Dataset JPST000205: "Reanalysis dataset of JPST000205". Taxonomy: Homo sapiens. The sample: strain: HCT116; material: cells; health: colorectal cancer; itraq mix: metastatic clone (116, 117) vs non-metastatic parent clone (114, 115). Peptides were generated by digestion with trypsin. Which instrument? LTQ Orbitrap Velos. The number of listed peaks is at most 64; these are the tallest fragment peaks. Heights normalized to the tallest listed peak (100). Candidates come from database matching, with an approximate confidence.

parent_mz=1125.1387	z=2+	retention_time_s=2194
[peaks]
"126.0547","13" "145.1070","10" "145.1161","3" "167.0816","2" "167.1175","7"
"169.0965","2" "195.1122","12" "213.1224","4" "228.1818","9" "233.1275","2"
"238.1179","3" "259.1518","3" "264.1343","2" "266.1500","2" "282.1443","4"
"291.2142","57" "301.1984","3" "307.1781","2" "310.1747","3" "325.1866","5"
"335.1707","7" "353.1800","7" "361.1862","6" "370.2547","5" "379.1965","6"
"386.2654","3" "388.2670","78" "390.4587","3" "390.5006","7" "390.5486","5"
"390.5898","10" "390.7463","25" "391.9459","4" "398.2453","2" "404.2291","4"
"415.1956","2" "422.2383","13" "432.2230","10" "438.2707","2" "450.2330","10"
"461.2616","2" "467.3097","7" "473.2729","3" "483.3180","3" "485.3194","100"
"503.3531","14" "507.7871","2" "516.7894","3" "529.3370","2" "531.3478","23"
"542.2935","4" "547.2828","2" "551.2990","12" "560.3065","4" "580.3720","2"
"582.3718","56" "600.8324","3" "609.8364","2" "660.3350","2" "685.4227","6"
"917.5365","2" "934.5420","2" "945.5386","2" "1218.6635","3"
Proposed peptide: [iTRAQ4plex]-NK[iTRAQ4plex]PGPYSSVPPPSAPPPK[iTRAQ4plex] (near certain)
Molecular formula: C96[13C]9H165N24[15N]3O27 | Calculated mass: 2248.2581 Da | Precursor mass error: +2.1 ppm | Cleavages seen: 10 of 17 | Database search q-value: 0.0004 | From protein: Nucleolar and coiled-body phosphoprotein 1 (NOLC1, Q14978) | Location: 284-301 | Stretches of unproven order: P3-G4, P5-Y6, S7-V9, P11-A14
Peak assignments: cleaved tag 145.11, internal PP-CO 167.12, internal AP 169.10, internal PP 195.11, b1 259.15, internal PPS-H2O 264.13, internal APP 266.15, internal PPS 282.14, y1 291.21, internal PPSA 353.18, y2-H2O 370.25, internal PPPS 379.20, y2 388.27, internal PGPY 415.20, internal PPPSA 450.23, y3-H2O 467.31, y3 485.32, a2 503.35, y9-NH3++ 507.79, b2 531.35, internal PPPSAP 547.28, y4 582.37, b9-H2O++ 600.83, b9++ 609.84, b4 685.42, a6 917.54, y8 934.54, b6 945.54, b9 1218.66